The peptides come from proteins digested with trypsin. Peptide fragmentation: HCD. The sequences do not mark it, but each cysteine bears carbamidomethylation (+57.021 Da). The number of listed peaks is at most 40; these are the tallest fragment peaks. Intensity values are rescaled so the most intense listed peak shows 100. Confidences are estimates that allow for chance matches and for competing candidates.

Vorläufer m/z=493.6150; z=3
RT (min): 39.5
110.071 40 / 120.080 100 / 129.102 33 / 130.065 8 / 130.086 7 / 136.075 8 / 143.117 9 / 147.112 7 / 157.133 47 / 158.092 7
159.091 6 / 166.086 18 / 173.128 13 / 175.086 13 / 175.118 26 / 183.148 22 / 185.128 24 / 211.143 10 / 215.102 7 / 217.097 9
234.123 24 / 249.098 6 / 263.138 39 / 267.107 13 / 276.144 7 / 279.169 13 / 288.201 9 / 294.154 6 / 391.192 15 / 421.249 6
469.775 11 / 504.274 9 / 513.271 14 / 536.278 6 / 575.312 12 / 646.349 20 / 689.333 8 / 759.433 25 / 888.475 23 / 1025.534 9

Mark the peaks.
110.071 = imm(H), 157.133 = a2, 158.092 = y1-17, 175.118 = y1, 185.128 = b2, 294.154 = internal GVH, 391.192 = y3, 504.274 = y4, 513.271 = y9^2, 575.312 = y5, 646.349 = y6, 759.433 = y7, 888.475 = y8, 1025.534 = y9

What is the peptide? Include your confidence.
LAIGVHELAAISER [0.99]